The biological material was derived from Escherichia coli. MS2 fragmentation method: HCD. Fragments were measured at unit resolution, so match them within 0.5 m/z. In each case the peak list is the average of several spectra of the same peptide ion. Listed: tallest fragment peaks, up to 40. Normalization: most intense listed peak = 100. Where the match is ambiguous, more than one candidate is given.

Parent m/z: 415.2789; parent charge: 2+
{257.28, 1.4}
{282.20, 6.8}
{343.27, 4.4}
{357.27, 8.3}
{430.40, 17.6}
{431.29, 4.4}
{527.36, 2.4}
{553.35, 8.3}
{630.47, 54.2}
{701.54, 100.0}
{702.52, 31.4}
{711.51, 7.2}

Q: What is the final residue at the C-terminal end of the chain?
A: Lysine, i.e. K.

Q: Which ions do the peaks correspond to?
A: b3-NH3 282.20, y4 430.40, y4 13C 431.29, b6-NH3 553.35, y6 630.47, y7 701.54, y7 13C 702.52

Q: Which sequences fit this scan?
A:
* KAVTLGLK | 99%

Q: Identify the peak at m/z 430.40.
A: The peak at m/z 430.40 belongs to y4, i.e. the last 4 residues (LGLK), charge 1+.

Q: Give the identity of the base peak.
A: For m/z 701.54, the assignment is y7: the last 7 residues (AVTLGLK), charge 1+.